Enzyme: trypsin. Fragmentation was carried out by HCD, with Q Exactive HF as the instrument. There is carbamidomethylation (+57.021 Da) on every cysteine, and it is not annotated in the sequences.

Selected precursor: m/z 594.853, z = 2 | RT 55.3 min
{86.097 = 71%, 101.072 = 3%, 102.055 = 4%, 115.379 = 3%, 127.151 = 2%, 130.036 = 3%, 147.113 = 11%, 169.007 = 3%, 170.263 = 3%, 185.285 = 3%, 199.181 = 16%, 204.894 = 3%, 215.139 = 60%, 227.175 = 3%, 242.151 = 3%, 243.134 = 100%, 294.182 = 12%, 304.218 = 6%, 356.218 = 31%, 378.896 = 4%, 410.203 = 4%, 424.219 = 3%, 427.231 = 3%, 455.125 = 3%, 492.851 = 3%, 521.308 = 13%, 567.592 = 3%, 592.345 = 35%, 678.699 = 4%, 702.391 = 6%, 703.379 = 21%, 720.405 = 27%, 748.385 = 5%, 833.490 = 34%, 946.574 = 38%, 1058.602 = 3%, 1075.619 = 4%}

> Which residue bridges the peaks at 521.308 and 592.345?
Gap: 71.037 | Match: alanine (A) | Residue mass: 71.037

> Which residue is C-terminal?
It is lysine (K).

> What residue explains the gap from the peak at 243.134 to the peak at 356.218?
They sit 113.084 apart, and that matches leucine or isoleucine (L/I) (residue mass 113.084).

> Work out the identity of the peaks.
147.113,y1+ +K
294.182,y2+ +F
521.308,y5+ +GGL
592.345,y6+ +A
720.405,y7+ +Q
833.490,y8+ +L
946.574,y9+ +L
1075.619,y10+ +E
243.134,b2+ +LE
356.218,b3+ +L
703.379,y7-NH3+
215.139,a2+
199.181,internal LL-CO
227.175,internal LL
242.151,internal LQ
86.097,L/I immonium
101.072,Q immonium
102.055,E immonium

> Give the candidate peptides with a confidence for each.
LELLQAGGLFK (confident, 99%)

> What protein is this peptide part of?
Slr2144 protein (slr2144, P73681), residues 259 to 269.

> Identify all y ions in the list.
y1, y2, y5, y6, y7, y8, y9 and y10.

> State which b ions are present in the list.
b2 and b3.

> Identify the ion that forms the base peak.
m/z 243.134 is assigned as b2+, that is, the first 2 residues (LE), charge 1+.